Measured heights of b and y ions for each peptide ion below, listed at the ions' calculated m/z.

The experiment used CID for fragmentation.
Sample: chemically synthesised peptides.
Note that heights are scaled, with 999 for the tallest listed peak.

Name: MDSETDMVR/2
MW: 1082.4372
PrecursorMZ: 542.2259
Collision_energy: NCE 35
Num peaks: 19
175.12 127 y1
247.07 349 b2
260.63 1 y4++
274.19 78 y2
311.15 11 y5++
334.11 65 b3
405.23 115 y3
419.19 44 y7++
463.15 133 b4
476.71 22 y8++
520.25 406 y4
564.20 32 b5
621.30 537 y5
679.22 58 b6
750.35 171 y6
810.26 39 b7
837.38 999 y7
909.33 81 b8
952.40 339 y8

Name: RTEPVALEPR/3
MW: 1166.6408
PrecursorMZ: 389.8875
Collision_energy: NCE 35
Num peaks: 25
175.12 72 y1
201.11 22 y3++
242.63 70 b4++
257.65 339 y4++
258.16 339 b2
272.17 241 y2
292.16 558 b5++
293.17 999 y5++
327.68 427 b6++
342.71 22 y6++
384.22 105 b7++
387.20 4 b3
401.21 390 y3
448.75 256 b8++
455.75 13 y8++
484.25 321 b4
497.27 24 b9++
506.28 129 y9++
514.30 418 y4
583.32 662 b5
585.34 695 y5
654.36 294 b6
684.40 10 y6
767.44 18 b7
781.46 1 y7

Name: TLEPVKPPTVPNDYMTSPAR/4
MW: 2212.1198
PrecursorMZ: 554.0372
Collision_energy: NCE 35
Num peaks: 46
172.11 2 y3++
175.12 20 y1
215.14 191 b2
246.16 6 y2
266.15 8 y5++
343.21 35 y3
344.18 183 b3
383.23 8 b7++
413.20 16 y7++
430.24 35 y4
441.23 18 b4
470.71 8 y8++
527.73 27 y9++
531.29 141 y5
531.81 141 b10++
558.62 48 y15+++
576.26 90 y10++
580.34 17 b11++
591.64 16 y16+++
623.99 999 y17+++
625.80 17 y11++
637.36 15 b12++
662.33 65 y6
667.00 566 y18+++
668.40 34 b6
676.32 56 y12++
694.87 72 b13++
704.70 15 y19+++
724.85 19 y13++
765.45 15 b7
773.37 27 y14++
776.41 138 b14++
825.39 5 y7
837.42 5 y15++
841.93 10 b15++
862.50 14 b8
892.45 15 b16++
935.48 4 y17++
935.97 4 b17++
940.42 1 y8
963.55 8 b9
984.49 1 b18++
1000.00 2 y18++
1054.46 2 y9
1062.62 21 b10
1151.52 4 y10

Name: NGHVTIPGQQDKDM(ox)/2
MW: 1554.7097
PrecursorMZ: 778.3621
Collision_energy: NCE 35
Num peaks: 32
281.08 9 y2
309.13 51 b3
360.20 8 b7++
388.71 1 b8++
408.20 78 b4
409.18 35 y3
419.17 5 y7++
509.25 69 b5
516.76 20 b10++
524.20 31 y4
524.24 31 y9++
574.28 2 b11++
574.77 4 y10++
622.33 289 b6
624.30 22 y11++
638.33 10 b12++
652.26 28 y5
692.83 169 y12++
695.84 108 b13++
719.38 18 b7
721.34 42 y13++
780.32 1 y6
837.34 27 y7
904.46 30 b9
934.39 999 y8
1032.52 20 b10
1047.48 83 y9
1147.55 29 b11
1148.53 196 y10
1247.59 60 y11
1275.64 14 b12
1390.67 10 b13

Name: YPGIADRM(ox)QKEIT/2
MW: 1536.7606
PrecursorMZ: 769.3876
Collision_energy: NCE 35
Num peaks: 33
233.15 6 y2
261.12 7 b2
318.14 18 b3
362.19 3 y3
383.19 1 y6++
387.20 1 b7++
431.23 27 b4
461.24 4 y7++
490.29 17 y4
502.27 13 b5
518.76 2 y8++
524.75 10 b9++
554.28 6 y9++
588.80 144 b10++
610.82 11 y10++
617.29 80 b6
618.35 24 y5
639.33 220 y11++
653.32 390 b11++
687.86 66 y12++
709.86 999 b12++
773.39 4 b7
920.43 15 b8
921.48 86 y7
1036.51 23 y8
1048.49 38 b9
1107.55 56 y9
1176.58 31 b10
1220.63 4 y10
1277.65 22 y11
1305.63 7 b11
1374.70 1 y12
1418.71 1 b12

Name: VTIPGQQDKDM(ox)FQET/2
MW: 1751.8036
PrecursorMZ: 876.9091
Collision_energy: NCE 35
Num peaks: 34
249.11 1 y2
314.21 2 b3
377.17 10 y3
411.26 12 b4
468.28 1 b5
484.26 1 b9++
515.21 1 y8++
524.24 7 y4
579.24 5 y9++
596.34 44 b6
615.30 2 b11++
643.27 9 y10++
671.27 13 y5
688.83 65 b12++
720.31 999 y12++
724.40 9 b7
752.86 73 b13++
776.85 167 y13++
786.30 9 y6
817.38 182 b14++
827.37 9 y14++
839.43 8 b8
914.39 16 y7
967.52 9 b9
1029.42 24 y8
1082.55 15 b10
1157.48 17 y9
1229.58 27 b11
1285.54 2 y10
1342.56 8 y11
1376.65 34 b12
1439.61 65 y12
1504.71 12 b13
1552.69 2 y13

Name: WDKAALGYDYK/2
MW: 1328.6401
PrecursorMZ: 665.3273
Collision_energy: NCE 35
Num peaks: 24
302.11 45 b2
310.18 725 y2
323.15 15 y5++
379.69 13 y6++
425.20 60 y3
430.21 75 b3
453.23 17 b8++
501.25 225 b4
514.77 642 y9++
572.28 232 b5
572.29 232 y10++
588.27 64 y4
592.27 55 b10++
645.29 553 y5
685.37 226 b6
742.39 15 b7
758.37 377 y6
829.41 513 y7
900.45 672 y8
905.45 68 b8
1020.48 999 b9
1028.54 188 y9
1143.57 57 y10
1183.54 116 b10